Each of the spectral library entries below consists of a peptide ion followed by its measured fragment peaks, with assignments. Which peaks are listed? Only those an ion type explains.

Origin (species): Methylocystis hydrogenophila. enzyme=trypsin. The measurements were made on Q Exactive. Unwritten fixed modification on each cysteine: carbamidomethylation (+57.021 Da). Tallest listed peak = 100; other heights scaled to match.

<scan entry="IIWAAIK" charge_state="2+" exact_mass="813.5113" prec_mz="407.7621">
<msms>
  <peak mz="84.081" intensity="1" ann="imm. K-NH3"/>
  <peak mz="86.097" intensity="100" ann="imm. L/I"/>
  <peak mz="129.102" intensity="4" ann="y_1-H2O"/>
  <peak mz="130.086" intensity="2" ann="y_1-NH3"/>
  <peak mz="147.113" intensity="7" ann="y_1"/>
  <peak mz="157.134" intensity="2" ann="int. AI-CO"/>
  <peak mz="159.092" intensity="8" ann="imm. W"/>
  <peak mz="185.128" intensity="2" ann="int. AI"/>
  <peak mz="199.180" intensity="50" ann="a_2"/>
  <peak mz="227.175" intensity="8" ann="b_2"/>
  <peak mz="258.123" intensity="6" ann="int. WA"/>
  <peak mz="260.196" intensity="7" ann="y_2"/>
  <peak mz="272.175" intensity="2" ann="int. IW-CO"/>
  <peak mz="286.165" intensity="2" ann="y_5-NH3(2+)"/>
  <peak mz="300.172" intensity="2" ann="int. IW"/>
  <peak mz="329.161" intensity="18" ann="int. WAA"/>
  <peak mz="331.234" intensity="8" ann="y_3"/>
  <peak mz="371.209" intensity="2" ann="int. IWA"/>
  <peak mz="402.271" intensity="8" ann="y_4"/>
  <peak mz="442.245" intensity="5" ann="int. IWAA"/>
  <peak mz="588.350" intensity="33" ann="y_5"/>
  <peak mz="701.434" intensity="7" ann="y_6"/>
</msms>
</scan>
How sure: 0.99

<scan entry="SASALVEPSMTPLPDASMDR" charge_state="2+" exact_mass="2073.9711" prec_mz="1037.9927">
<msms>
  <peak mz="159.076" intensity="4" ann="b_2"/>
  <peak mz="175.119" intensity="7" ann="y_1"/>
  <peak mz="213.159" intensity="2" ann="int. LV"/>
  <peak mz="228.098" intensity="6" ann="b_3-H2O"/>
  <peak mz="229.118" intensity="3" ann="int. VE"/>
  <peak mz="246.109" intensity="4" ann="b_3"/>
  <peak mz="254.150" intensity="3" ann="int. SAL-H2O"/>
  <peak mz="272.159" intensity="5" ann="int. SAL"/>
  <peak mz="299.135" intensity="23" ann="b_4-H2O"/>
  <peak mz="317.146" intensity="12" ann="b_4"/>
  <peak mz="342.203" intensity="4" ann="int. LVE"/>
  <peak mz="402.234" intensity="9" ann="a_5"/>
  <peak mz="412.218" intensity="22" ann="b_5-H2O"/>
  <peak mz="430.230" intensity="24" ann="b_5"/>
  <peak mz="501.306" intensity="4" ann="a_6"/>
  <peak mz="508.216" intensity="3" ann="y_4"/>
  <peak mz="511.288" intensity="11" ann="b_6-H2O"/>
  <peak mz="529.297" intensity="9" ann="b_6"/>
  <peak mz="579.255" intensity="15" ann="y_5"/>
  <peak mz="640.330" intensity="5" ann="b_7-H2O"/>
  <peak mz="658.343" intensity="6" ann="b_7"/>
  <peak mz="709.323" intensity="5" ann="y_13(2+)"/>
  <peak mz="791.335" intensity="15" ann="y_7"/>
  <peak mz="1001.471" intensity="31" ann="y_9"/>
  <peak mz="1102.518" intensity="12" ann="y_10"/>
  <peak mz="1233.553" intensity="3" ann="y_11"/>
  <peak mz="1320.592" intensity="6" ann="y_12"/>
  <peak mz="1399.644" intensity="4" ann="y_13-H2O"/>
  <peak mz="1400.627" intensity="4" ann="y_13-NH3"/>
  <peak mz="1417.645" intensity="100" ann="y_13"/>
  <peak mz="1528.677" intensity="8" ann="y_14-H2O"/>
  <peak mz="1546.687" intensity="32" ann="y_14"/>
  <peak mz="1645.755" intensity="17" ann="y_15"/>
</msms>
</scan>
How sure: 0.99

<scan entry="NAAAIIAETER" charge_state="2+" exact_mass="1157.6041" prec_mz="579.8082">
<msms>
  <peak mz="84.045" intensity="9" ann="imm. E-H2O"/>
  <peak mz="86.097" intensity="76" ann="imm. L/I"/>
  <peak mz="87.056" intensity="8" ann="a_1"/>
  <peak mz="102.055" intensity="12" ann="imm. E"/>
  <peak mz="158.092" intensity="59" ann="a_2"/>
  <peak mz="173.092" intensity="11" ann="int. AE-CO"/>
  <peak mz="175.120" intensity="32" ann="y_1"/>
  <peak mz="186.087" intensity="88" ann="b_2"/>
  <peak mz="201.087" intensity="10" ann="int. AE"/>
  <peak mz="229.129" intensity="10" ann="a_3"/>
  <peak mz="240.098" intensity="15" ann="b_3-NH3"/>
  <peak mz="257.124" intensity="77" ann="b_3"/>
  <peak mz="311.135" intensity="11" ann="b_4-NH3"/>
  <peak mz="328.161" intensity="59" ann="b_4"/>
  <peak mz="405.211" intensity="11" ann="y_3"/>
  <peak mz="441.244" intensity="11" ann="b_5"/>
  <peak mz="534.249" intensity="10" ann="y_4"/>
  <peak mz="605.290" intensity="54" ann="y_5"/>
  <peak mz="718.371" intensity="100" ann="y_6"/>
  <peak mz="831.457" intensity="69" ann="y_7"/>
  <peak mz="902.494" intensity="69" ann="y_8"/>
  <peak mz="973.532" intensity="52" ann="y_9"/>
</msms>
</scan>
How sure: 0.99

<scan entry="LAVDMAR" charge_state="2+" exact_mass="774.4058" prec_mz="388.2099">
<msms>
  <peak mz="72.082" intensity="24" ann="imm. V"/>
  <peak mz="86.097" intensity="100" ann="imm. L/I"/>
  <peak mz="104.053" intensity="6" ann="imm. M"/>
  <peak mz="143.118" intensity="4" ann="int. AV-CO"/>
  <peak mz="157.134" intensity="39" ann="a_2"/>
  <peak mz="158.093" intensity="2" ann="y_1-NH3"/>
  <peak mz="171.113" intensity="3" ann="int. AV"/>
  <peak mz="175.119" intensity="11" ann="y_1"/>
  <peak mz="185.129" intensity="27" ann="b_2"/>
  <peak mz="215.103" intensity="2" ann="int. VD"/>
  <peak mz="229.130" intensity="2" ann="y_2-NH3"/>
  <peak mz="246.157" intensity="2" ann="y_2"/>
  <peak mz="286.140" intensity="1" ann="int. AVD"/>
  <peak mz="296.151" intensity="1" ann="y_5(2+)"/>
  <peak mz="360.172" intensity="2" ann="y_3-NH3"/>
  <peak mz="377.196" intensity="23" ann="y_3"/>
  <peak mz="475.199" intensity="2" ann="y_4-NH3"/>
  <peak mz="492.224" intensity="25" ann="y_4"/>
  <peak mz="591.292" intensity="37" ann="y_5"/>
  <peak mz="662.329" intensity="19" ann="y_6"/>
</msms>
</scan>
How sure: 0.99